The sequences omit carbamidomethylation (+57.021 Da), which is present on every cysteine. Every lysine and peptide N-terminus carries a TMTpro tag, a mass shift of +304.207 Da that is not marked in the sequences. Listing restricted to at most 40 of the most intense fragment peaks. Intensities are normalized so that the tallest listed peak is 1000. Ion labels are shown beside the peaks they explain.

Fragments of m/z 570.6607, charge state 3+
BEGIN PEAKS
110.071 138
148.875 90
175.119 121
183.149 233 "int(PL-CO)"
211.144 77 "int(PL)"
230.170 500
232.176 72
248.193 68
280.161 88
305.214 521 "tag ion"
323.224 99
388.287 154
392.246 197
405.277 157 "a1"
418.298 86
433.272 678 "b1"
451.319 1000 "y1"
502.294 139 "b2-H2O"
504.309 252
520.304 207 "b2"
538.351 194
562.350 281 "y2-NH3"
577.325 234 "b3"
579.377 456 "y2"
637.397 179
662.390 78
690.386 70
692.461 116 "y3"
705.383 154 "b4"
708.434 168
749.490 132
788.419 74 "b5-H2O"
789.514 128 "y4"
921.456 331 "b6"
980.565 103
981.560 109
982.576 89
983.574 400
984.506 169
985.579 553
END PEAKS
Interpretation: QSGQTDPLQK
Confidence: confident, 99%
Mods: only the fixed ones
Calculated monoisotopic mass: 1708.9605 Da
Mass error: -0.1 ppm
Backbone bonds with an ion: 8 of 9
Precursor neutral mass: 1708.960 Da
Order not fixed by the main ion series: T5-D6

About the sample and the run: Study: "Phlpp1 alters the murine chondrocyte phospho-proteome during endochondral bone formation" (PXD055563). Sample species: Mus musculus. The sample: material: chondrocytes; extract: total protein (unenriched); fraction: 02. enzyme=trypsin. Run on Orbitrap Fusion Lumos.